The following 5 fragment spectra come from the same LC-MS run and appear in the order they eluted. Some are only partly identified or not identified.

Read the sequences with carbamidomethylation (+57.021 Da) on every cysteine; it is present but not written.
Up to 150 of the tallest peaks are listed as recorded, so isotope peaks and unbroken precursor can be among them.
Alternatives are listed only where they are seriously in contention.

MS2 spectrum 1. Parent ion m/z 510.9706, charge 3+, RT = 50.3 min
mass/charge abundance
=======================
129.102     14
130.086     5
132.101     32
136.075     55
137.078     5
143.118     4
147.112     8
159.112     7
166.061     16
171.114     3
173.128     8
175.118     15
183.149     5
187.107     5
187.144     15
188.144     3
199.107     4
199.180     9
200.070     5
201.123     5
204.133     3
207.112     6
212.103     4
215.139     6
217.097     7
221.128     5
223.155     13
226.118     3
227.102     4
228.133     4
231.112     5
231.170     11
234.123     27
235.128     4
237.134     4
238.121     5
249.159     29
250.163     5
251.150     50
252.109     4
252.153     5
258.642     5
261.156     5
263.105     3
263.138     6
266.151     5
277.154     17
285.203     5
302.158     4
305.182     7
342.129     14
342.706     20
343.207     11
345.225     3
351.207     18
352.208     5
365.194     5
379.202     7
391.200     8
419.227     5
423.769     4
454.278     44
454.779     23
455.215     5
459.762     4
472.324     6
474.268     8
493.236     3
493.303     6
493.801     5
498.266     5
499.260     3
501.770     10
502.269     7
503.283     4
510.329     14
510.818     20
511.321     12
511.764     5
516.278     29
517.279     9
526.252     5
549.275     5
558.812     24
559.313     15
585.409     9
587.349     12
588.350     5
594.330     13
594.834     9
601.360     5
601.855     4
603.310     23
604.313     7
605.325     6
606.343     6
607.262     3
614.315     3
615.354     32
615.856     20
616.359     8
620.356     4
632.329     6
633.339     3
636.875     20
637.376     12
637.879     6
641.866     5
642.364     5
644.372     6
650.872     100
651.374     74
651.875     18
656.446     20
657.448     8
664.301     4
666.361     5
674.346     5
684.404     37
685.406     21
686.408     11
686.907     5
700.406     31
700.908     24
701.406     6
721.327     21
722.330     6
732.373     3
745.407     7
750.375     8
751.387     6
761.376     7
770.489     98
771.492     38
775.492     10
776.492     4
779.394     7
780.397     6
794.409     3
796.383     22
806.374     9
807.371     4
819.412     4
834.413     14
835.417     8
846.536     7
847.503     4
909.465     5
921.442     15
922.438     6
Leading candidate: RKPKPPAPEDLAVI
Estimated confidence: moderate, 75%
Neutral mass: 1529.890 Da
Ion assignments:
650.87: b12^2
651.37: b12^2 13C
132.10: y1
615.35: b11^2
700.41: b13^2
700.91: b13^2 13C
558.81: b10^2
615.86: b11^2 13C
651.88: b12^2 13C2
559.31: b10^2 13C
342.13: internal-PED
231.17: y2
775.49: b7
616.36: b11^2 13C2
606.34: b11-H2O^2
701.41: b13^2 13C2
642.36: b12-NH3^2
526.25: internal-PEDLA
285.20: b2
455.22: internal-PEDL
266.15: internal-PPA
641.87: b12-H2O^2
588.35: internal-PKPPAP
776.49: b7 13C

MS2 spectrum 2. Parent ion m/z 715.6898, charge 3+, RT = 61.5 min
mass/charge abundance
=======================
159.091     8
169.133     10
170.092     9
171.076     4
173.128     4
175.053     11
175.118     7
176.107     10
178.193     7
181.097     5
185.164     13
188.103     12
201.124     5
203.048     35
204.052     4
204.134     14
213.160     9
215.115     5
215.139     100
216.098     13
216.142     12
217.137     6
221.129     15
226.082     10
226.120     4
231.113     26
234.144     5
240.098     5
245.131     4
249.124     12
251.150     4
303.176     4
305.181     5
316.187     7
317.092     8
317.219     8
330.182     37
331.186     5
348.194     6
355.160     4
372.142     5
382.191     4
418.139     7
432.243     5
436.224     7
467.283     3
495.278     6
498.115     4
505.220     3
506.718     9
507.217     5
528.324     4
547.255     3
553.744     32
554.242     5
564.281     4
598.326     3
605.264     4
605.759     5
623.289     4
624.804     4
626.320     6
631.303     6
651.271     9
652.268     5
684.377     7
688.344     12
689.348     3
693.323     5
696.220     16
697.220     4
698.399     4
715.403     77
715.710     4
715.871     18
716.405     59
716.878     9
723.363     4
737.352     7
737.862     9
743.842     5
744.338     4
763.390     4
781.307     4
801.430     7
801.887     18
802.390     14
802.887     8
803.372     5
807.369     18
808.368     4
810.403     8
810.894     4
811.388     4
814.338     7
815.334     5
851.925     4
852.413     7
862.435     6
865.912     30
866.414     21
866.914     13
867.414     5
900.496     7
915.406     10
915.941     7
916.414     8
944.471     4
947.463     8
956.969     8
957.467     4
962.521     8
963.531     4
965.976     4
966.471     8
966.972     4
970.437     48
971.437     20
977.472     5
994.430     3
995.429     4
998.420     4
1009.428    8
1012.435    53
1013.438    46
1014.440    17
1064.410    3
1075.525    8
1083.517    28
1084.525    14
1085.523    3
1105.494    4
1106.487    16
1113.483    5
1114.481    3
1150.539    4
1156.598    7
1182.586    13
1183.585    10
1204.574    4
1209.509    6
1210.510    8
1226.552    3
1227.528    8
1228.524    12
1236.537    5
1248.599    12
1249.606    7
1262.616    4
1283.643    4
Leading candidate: LMLHMHVDRDPQEQVTPV
Estimated confidence: very strong, 99%
PTMs: none; Elemental formula: C92H149N27O28S2; Error: -1.4 ppm; Protein's organism: Homo sapiens; Neutral mass: 2144.048 Da; Cleavage: one end was not made by the enzyme
Ion assignments:
215.14: y2
865.91: b14^2
866.41: b14^2 13C
801.89: b13^2
802.39: b13^2 13C
866.91: b14^2 13C2
1248.60: b10
216.14: y2 13C
956.97: b16-H2O^2
966.47: b16^2 13C
802.89: b13^2 13C2
316.19: y3
737.35: b12^2
1249.61: b10 13C
626.32: b5
495.28: b4
862.44: b7
217.14: a2
867.41: b14^2 13C3
977.47: b8
965.98: b16^2
763.39: b6
245.13: b2
355.16: internal-PQE
624.80: b10^2
966.97: b16^2 13C2
382.19: b6^2
957.47: b16-H2O^2 13C
1283.64: y11
598.33: a5
467.28: a4

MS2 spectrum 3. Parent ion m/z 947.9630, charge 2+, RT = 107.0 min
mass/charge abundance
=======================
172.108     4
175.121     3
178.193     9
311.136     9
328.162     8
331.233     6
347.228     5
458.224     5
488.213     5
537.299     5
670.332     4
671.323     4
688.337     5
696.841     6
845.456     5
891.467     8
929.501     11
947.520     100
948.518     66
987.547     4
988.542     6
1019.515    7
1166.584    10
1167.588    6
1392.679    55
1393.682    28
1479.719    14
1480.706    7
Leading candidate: LSNTSPEFQE[Methyl]MSLLER
Estimated confidence: very weak, 20%
Other contenders: LSNTSPEFQEMSLLE[Methyl]R - very weak, 20%
Neutral mass: 1893.911 Da
Ion assignments, assuming the first:
1392.68: y11
1393.68: y11 13C
1479.72: y12
1166.58: y9
891.47: y7
1019.52: y8
1167.59: y9 13C
696.84: y11^2
688.34: y11-NH3^2
175.12: y1

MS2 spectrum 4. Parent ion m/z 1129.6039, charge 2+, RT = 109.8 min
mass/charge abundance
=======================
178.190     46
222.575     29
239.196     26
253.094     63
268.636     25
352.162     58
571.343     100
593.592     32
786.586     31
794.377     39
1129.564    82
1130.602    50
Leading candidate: DHVSQVQPVDGVVLVDPDLVK
Estimated confidence: weak, 60%
Neutral mass: 2257.193 Da
Ion assignments:
571.34: y5
253.09: b2
352.16: b3
794.38: b7

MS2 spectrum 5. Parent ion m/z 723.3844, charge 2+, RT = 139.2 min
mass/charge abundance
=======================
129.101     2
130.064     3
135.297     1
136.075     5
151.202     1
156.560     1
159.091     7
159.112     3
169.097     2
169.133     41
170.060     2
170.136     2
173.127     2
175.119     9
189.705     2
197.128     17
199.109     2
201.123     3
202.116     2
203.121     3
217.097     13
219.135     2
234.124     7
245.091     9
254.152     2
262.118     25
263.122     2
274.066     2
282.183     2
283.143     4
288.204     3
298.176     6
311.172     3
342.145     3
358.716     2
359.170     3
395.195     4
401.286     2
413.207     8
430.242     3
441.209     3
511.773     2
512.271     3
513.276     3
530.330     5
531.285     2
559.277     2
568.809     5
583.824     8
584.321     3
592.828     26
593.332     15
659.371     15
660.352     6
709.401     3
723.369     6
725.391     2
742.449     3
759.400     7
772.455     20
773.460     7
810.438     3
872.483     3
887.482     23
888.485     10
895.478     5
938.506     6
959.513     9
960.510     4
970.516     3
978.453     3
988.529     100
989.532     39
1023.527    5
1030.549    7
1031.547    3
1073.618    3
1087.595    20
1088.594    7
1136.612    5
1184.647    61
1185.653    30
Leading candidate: FNPVTDIEEIIR
Estimated confidence: very strong, 99%
PTMs: none; Elemental formula: C65H104N16O21; Error: -1.3 ppm; Protein's organism: Homo sapiens; Neutral mass: 1444.754 Da; Cleavage: one end was not made by the enzyme
Ion assignments:
988.53: y8
1184.65: y10
169.13: internal-PV-CO
989.53: y8 13C
1185.65: y10 13C
592.83: y10^2
262.12: b2
887.48: y7
772.46: y6
1087.60: y9
197.13: internal-PV
593.33: y10^2 13C
659.37: y5
888.49: y7 13C
175.12: y1
245.09: b2-NH3
583.82: y10-H2O^2
773.46: y6 13C
1088.59: y9 13C
234.12: a2
298.18: internal-PVT
530.33: y4
970.52: y8-H2O
342.15: b3-NH3
288.20: y2
584.32: y10-H2O^2 13C
359.17: b3
311.17: internal-NPV
441.21: b4-NH3
201.12: internal-VT
170.14: internal-PV-CO 13C
173.13: internal-VT-CO
401.29: y3
263.12: b2 13C

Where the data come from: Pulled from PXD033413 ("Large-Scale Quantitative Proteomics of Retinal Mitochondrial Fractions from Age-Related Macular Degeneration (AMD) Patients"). The sample derives from Homo sapiens. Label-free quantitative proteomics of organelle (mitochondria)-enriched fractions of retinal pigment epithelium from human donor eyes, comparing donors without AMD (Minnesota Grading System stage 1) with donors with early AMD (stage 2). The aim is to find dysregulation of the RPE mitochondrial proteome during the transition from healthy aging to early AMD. Conditions of this sample: material: retinal pigment epithelium, organelle-enriched fraction; clinical group: no AMD (Minnesota Grading System stage 1). The digestion used trypsin. For these measurements the instrument was Orbitrap Fusion Lumos.